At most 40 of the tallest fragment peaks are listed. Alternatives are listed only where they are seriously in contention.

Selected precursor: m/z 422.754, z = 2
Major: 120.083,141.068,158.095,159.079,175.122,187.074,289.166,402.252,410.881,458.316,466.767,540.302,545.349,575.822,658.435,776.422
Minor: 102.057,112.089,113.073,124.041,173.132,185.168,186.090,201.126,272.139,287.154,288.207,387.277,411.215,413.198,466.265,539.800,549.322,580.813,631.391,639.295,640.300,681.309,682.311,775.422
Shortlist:
#1 GELSAVLR, very high
Modified residues: none
Molecular formula: C36H65N11O12
Share of listed intensity explained: 39%
Backbone bonds with an ion: 6 of 7
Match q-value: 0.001
From protein: DUF1456 domain-containing protein (BTBSAS_50117, A0A1D2LB35)
Neutral mass: 843.493 Da
Interpreted peaks: y1 = 175.122, y2 = 288.207, y3 = 387.277, y4 = 458.316, y5 = 545.349, y6 = 658.435, b2 = 187.074, y1-NH3 = 158.095, a2 = 159.079, immonium E = 102.057, immonium R-NH3 = 112.089

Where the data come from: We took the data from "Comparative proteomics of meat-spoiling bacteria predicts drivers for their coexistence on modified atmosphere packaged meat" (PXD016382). Sample details: material: bacterial cells; medium: meat simulation medium; time: exponential growth phase. Digestion: trypsin. Fragmentation by HCD; spectra measured on Q Exactive HF-X.